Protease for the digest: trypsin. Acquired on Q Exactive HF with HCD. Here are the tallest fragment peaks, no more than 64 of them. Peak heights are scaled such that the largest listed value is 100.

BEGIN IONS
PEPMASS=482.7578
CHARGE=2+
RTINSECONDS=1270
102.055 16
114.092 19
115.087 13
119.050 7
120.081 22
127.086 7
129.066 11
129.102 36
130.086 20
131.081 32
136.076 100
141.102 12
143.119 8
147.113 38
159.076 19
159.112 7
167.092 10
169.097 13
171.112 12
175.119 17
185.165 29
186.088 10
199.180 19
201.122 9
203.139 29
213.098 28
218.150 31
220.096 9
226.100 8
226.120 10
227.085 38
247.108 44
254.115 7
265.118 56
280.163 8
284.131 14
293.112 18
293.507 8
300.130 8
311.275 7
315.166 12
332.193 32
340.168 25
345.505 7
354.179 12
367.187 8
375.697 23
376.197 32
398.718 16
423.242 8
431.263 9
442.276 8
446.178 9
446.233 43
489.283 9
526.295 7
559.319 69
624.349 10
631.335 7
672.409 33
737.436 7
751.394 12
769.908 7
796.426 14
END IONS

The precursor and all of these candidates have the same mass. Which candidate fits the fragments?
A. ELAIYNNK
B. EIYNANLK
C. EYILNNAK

C; EYILNNAK.

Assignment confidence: confident, 99%
Labelled peaks: imm Y (136.076), y5 (559.319), a2 (265.118), y4 (446.233), y1 (147.113), y1-H2O (129.102), y6 (672.409), y3 (332.193), y2 (218.150), y1-NH3 (130.086), b2 (293.112), a1 (102.055), y3-NH3 (315.166), y2-NH3 (201.122), y5 2+ (280.163), int. NNA (300.130)